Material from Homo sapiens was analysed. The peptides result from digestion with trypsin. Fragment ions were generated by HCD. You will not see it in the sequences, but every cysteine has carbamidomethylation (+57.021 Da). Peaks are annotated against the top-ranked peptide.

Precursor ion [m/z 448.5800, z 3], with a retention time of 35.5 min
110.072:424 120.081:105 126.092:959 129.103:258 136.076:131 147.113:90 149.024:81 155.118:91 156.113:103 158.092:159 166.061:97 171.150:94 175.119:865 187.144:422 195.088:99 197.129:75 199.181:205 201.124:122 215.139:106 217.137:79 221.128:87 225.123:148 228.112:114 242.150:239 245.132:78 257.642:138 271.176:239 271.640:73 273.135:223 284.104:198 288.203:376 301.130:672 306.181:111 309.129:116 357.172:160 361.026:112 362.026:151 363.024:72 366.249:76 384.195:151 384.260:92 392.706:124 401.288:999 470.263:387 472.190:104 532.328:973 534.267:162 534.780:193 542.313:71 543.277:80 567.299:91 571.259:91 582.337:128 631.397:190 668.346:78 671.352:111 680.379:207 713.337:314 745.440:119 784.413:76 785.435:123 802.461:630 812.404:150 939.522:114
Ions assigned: 110.072: H immonium; 136.076: Y immonium; 158.092: y1-17; 175.119: y1; 195.088: int. HG; 217.137: int. ML-28; 225.123: b2-17; 242.150: b2; 245.132: int. ML; 271.176: y2-17; 271.640: b4^2+; 273.135: int. YH-28; 288.203: y2; 301.130: int. YH; 309.129: int. HGN; 357.172: b6^2+; 384.260: y3-17; 401.288: y3; 470.263: y8^2+; 472.190: int. YHGN; 532.328: y4; 543.277: y9-17^2+; 631.397: y5; 713.337: b6; 745.440: y6; 784.413: a7; 785.435: y7-17; 802.461: y7; 812.404: b7; 939.522: y8
Top hit: (ac)-AKYHGNVMLLR
Match probability: 0.99
Theoretical neutral mass: 1342.7180 Da
Precursor mass error: +0.1 ppm
Share of listed intensity explained: 62%
Bonds covered: 9 of 10
Neutral mass: 1342.718 Da
Order taken from the database: A1-K2